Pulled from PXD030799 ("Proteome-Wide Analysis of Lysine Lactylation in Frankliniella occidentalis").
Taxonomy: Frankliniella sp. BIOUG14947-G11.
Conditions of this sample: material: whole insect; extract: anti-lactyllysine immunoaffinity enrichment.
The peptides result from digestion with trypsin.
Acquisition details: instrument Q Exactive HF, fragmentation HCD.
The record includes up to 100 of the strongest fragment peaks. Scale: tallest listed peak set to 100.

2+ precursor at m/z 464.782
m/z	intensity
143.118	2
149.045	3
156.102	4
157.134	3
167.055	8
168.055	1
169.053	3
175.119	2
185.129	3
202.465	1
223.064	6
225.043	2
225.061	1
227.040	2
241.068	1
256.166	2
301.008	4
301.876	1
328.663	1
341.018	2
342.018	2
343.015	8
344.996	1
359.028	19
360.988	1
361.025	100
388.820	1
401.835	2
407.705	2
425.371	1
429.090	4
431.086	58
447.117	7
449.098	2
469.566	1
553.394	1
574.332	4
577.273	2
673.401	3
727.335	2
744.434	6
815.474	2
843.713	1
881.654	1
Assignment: LAAVQK[Lactyl]AR [40%]
Measured neutral mass: 927.549 Da
Annotation: 157.134 a2+; 175.119 y1+; 185.129 b2+; 256.166 b3+; 574.332 y4+; 673.401 y5+; 744.434 y6+; 815.474 y7+